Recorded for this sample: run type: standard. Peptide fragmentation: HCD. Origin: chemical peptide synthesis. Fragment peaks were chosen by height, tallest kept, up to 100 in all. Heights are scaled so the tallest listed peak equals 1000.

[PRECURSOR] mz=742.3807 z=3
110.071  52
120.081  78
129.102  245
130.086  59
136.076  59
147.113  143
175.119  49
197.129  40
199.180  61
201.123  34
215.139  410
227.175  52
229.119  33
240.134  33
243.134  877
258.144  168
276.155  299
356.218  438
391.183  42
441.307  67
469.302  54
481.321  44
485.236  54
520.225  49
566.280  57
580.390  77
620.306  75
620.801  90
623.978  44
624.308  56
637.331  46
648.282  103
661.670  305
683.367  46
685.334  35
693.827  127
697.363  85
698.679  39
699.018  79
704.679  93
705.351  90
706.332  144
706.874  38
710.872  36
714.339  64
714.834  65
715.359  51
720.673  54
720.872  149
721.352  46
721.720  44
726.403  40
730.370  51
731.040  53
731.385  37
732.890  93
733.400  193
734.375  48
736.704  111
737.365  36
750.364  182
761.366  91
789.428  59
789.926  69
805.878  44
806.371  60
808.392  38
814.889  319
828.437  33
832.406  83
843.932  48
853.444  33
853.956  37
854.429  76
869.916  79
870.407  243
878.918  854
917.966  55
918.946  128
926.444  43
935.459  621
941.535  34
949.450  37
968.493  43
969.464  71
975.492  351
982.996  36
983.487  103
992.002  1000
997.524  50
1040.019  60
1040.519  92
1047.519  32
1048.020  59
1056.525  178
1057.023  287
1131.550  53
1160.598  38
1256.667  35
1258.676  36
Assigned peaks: 147.113 = y1 | 276.155 = y2 | 391.183 = y3 | 520.225 = y4 | 648.282 = y5 | 761.366 = y6 | 832.406 = y7 | 969.464 = y8 | 485.236 = y8 2+ | 693.827 = y11 2+ | 750.364 = y12 2+ | 814.889 = y13 2+ | 878.918 = y14 2+ | 935.459 = y15 2+ | 623.978 = y15 3+ | 992.002 = y16 2+ | 661.670 = y16 3+ | 1056.525 = y17 2+ | 243.134 = b2 | 356.218 = b3 | 469.302 = b4 | 726.403 = b6 | 1256.667 = b10 | 697.363 = b11 2+ | 732.890 = b12 2+ | 789.428 = b13 2+ | 975.492 = b16 2+ | 1040.019 = b17 2+ | 129.102 = y1-H2O | 130.086 = y1-NH3 | 258.144 = y2-H2O | 805.878 = y13-H2O 2+ | 806.371 = y13-NH3 2+ | 869.916 = y14-H2O 2+ | 870.407 = y14-NH3 2+ | 982.996 = y16-H2O 2+ | 983.487 = y16-NH3 2+ | 1047.519 = y17-H2O 2+ | 1048.020 = y17-NH3 2+ | 215.139 = a2 | 441.307 = a4 | 736.704 = parent-NH3 3+ | 199.180 = int(LI-CO) | 227.175 = int(LI) | 110.071 = Imm-H | 624.308 = y15 3+ 13C | 789.926 = b13 2+ 13C | 1040.519 = b17 2+ 13C | 1057.023 = y17 2+ 13C
Top candidate: LELIQELRTC(cam)HALQEDEK, probability 0.99
Mods: carbamidomethylation on C10 | Monoisotopic mass: 2224.1158 Da | Precursor mass error: +2.0 ppm | Bond coverage: 15 of 17 | Observed mass: 2224.120 Da